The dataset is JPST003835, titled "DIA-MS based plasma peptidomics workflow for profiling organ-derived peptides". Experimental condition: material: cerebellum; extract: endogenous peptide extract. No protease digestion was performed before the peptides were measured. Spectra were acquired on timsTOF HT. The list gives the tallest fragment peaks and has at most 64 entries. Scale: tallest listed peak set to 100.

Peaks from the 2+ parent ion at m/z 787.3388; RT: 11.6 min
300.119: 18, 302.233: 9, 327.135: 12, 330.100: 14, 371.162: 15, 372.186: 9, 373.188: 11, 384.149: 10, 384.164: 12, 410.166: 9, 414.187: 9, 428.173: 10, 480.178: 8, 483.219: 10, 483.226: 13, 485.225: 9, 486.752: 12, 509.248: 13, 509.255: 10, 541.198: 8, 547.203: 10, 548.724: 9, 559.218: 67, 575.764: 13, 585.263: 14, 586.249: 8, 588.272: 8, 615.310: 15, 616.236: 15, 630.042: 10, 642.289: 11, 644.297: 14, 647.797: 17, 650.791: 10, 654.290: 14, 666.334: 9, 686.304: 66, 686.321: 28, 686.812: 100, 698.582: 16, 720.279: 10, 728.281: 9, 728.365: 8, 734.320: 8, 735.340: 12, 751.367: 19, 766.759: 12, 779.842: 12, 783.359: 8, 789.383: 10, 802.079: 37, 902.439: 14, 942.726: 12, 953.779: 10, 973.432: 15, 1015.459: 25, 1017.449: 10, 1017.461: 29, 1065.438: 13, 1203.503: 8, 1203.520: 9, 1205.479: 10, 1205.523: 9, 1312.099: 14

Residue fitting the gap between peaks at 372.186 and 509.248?
The spacing comes out at 137.062. That corresponds to histidine (H), residue mass 137.059.

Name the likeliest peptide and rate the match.
SDPAGMGGTYQHPANA
How sure: confident, 99%

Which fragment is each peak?
372.186 y4
509.248 y5 +H
1015.459 y10
1203.520 y12 +GM
686.304 y14++ +PA
300.119 b3 +SDP
371.162 b4 +A
428.173 b5 +G
559.218 b6 +M
616.236 b7 +G
1065.438 b11
410.166 b5-H2O
541.198 b6-H2O
686.812 y14++ 13C

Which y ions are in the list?
y4, y5, y10, y12 and y14.

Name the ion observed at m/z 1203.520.
The signal at m/z 1203.520 corresponds to y12, namely the last 12 residues (GMGGTYQHPANA), charge 1+.